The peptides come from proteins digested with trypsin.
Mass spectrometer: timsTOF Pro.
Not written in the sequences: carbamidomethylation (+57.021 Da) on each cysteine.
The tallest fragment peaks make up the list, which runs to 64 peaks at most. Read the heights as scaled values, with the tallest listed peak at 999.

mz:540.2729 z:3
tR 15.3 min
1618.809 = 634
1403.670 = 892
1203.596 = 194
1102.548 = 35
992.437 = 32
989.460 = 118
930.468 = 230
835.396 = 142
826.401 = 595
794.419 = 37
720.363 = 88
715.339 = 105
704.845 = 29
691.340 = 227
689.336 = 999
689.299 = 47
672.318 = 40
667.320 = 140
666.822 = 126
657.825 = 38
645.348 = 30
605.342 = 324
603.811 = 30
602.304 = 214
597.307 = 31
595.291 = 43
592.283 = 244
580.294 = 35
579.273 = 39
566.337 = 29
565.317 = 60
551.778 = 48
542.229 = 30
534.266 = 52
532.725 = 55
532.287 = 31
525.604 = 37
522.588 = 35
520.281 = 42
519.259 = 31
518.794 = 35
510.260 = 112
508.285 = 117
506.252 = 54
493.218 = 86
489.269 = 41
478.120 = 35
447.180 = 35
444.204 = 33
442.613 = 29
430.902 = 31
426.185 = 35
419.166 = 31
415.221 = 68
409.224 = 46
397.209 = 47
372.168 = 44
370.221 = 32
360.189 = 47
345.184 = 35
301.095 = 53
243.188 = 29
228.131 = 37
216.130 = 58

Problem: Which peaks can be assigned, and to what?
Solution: y4 (493.218) | y5 (592.283) | y6 (689.336) | y7 (826.401) | y8 (989.460) | y9 (1102.548) | y9++ (551.778) | y10 (1203.596) | y10++ (602.304) | y11++ (666.822) | y12 (1403.670) | b2 (216.130) | b7++ (397.209) | b8 (930.468) | y3-NH3 (419.166) | y6-NH3 (672.318) | y11-H2O++ (657.825) | parent-H2O+++ (534.266) | parent (1618.809) | AETI internal (415.221) | y11++ isotope (667.320)

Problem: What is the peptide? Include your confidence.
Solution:
1) SKAETIYHPVGTCR (prob. 0.99)

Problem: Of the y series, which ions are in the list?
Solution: y4, y5, y6, y7, y8, y9, y10, y11 and y12.

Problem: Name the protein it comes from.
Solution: Choline dehydrogenase (CCNA_02725, A0A0H3CBD0), residues 465 to 478.

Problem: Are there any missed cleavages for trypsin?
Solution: Yes, 1; the enzyme did not cut after K2.